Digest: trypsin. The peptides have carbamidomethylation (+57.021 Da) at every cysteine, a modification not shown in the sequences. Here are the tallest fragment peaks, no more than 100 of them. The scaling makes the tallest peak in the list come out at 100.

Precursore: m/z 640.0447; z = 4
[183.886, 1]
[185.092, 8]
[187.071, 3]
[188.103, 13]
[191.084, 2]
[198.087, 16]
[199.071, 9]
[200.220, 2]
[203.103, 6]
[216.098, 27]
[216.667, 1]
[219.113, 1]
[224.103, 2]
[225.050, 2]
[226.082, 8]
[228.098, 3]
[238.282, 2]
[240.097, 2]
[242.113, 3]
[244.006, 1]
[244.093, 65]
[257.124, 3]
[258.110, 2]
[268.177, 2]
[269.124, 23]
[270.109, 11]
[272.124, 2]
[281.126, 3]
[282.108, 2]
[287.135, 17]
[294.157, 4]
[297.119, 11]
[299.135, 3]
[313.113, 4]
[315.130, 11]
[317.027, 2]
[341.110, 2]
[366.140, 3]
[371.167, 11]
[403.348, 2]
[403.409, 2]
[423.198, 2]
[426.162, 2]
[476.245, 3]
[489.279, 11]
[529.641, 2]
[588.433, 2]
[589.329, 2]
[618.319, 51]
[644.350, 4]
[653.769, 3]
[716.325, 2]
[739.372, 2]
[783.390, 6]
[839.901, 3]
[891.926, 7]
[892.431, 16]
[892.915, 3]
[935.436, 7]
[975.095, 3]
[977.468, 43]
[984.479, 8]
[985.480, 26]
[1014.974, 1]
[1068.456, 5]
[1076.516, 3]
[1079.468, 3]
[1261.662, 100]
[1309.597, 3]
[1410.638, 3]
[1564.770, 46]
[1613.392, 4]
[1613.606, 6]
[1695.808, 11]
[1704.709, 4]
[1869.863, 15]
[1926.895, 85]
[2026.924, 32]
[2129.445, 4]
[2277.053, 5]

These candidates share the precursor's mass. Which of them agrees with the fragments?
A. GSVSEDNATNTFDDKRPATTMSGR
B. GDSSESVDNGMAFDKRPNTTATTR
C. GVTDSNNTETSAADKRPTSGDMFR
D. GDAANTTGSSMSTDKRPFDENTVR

GDAANTTGSSMSTDKRPFDENTVR, choice D. The b and y ions that match come to 0 for A, 0 for B, 2 for C and 13 for D.

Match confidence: 99%
Peaks accounted for: 185.092: internal TT-H2O, 187.071: internal DA, 203.103: internal TT, 216.098: a3+, 226.082: b3-H2O+, 244.093: b3+, 257.124: internal AAN, 258.110: internal DAA, 287.135: a4+, 297.119: b4-H2O+, 315.130: b4+, 489.279: y4+, 618.319: y5+, 716.325: y6-NH3+, 739.372: y12++, 839.901: y14-NH3++, 891.926: y15++, 935.436: y16++, 977.468: y8+, 1261.662: y10+, 1564.770: y13+, 1695.808: y14+, 1869.863: y16+, 1926.895: y17+